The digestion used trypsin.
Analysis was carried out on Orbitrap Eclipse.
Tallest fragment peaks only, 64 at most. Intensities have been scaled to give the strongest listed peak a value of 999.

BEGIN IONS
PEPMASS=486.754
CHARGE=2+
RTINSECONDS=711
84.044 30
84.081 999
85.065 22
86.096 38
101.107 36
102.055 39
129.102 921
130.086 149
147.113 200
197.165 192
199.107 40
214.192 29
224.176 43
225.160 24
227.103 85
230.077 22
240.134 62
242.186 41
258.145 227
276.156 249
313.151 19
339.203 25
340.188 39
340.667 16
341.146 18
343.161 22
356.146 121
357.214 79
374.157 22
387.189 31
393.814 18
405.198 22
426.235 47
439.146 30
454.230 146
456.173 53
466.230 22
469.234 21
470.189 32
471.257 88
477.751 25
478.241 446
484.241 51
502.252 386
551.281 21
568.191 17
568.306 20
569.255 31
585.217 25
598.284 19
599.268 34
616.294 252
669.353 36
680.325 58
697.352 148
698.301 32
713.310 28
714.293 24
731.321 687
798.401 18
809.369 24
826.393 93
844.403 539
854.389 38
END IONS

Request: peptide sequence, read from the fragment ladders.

The 2+ precursor ion, m/z 486.754, has neutral mass 971.493 Da.

From the C-terminus, the y series, with water plus one proton (19.018) as its origin:
y1 147.113: +128.095 = K
y2 276.156: +129.043 = E
y3 405.198: +129.042 = E
y4 502.252: +97.054 = P
y5 616.294: +114.042 = N
y6 731.321: +115.027 = D
y7 844.403: +113.082 = L/I
Mass difference, last y ion to MH+: 128.10 = K

b series from the N-terminal end, starting value H+ (1.007):
b2 242.186: +241.179 = a gap, perhaps K + L/I
b3 357.214: +115.028 = D
b4 471.257: +114.043 = N
b5 568.306: +97.049 = P
b6 697.352: +129.046 = E
b7 826.393: +129.041 = E
Difference between MH+ less water and the last b ion: 128.10 = K

For the matched peptide, KIDNPEEK, the calculated mass is 971.492 Da. Telling L from I takes more than these masses.

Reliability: 0.99
Annotated peaks:
147.113  y1
276.156  y2
405.198  y3
502.252  y4
616.294  y5
731.321  y6
844.403  y7
242.186  b2
357.214  b3
471.257  b4
568.306  b5
697.352  b6
826.393  b7
129.102  y1-H2O
130.086  y1-NH3
258.145  y2-H2O
387.189  y3-H2O
484.241  y4-H2O
598.284  y5-H2O
599.268  y5-NH3
713.310  y6-H2O
714.293  y6-NH3
224.176  b2-H2O
225.160  b2-NH3
339.203  b3-H2O
340.188  b3-NH3
454.230  b4-NH3
551.281  b5-NH3
680.325  b6-NH3
340.667  b6-NH3^2+
809.369  b7-NH3
101.107  a1
214.192  a2
669.353  a6
798.401  a7
477.751  precursor-H2O^2+
478.241  precursor-NH3^2+
199.107  int PE-CO
227.103  int PE
230.077  int DN
341.146  int NPE
343.161  int IDN
356.146  int PEE
456.173  int DNPE
470.189  int NPEE
84.044  E-H2O immonium
84.081  K-NH3 immonium
86.096  L/I immonium
102.055  E immonium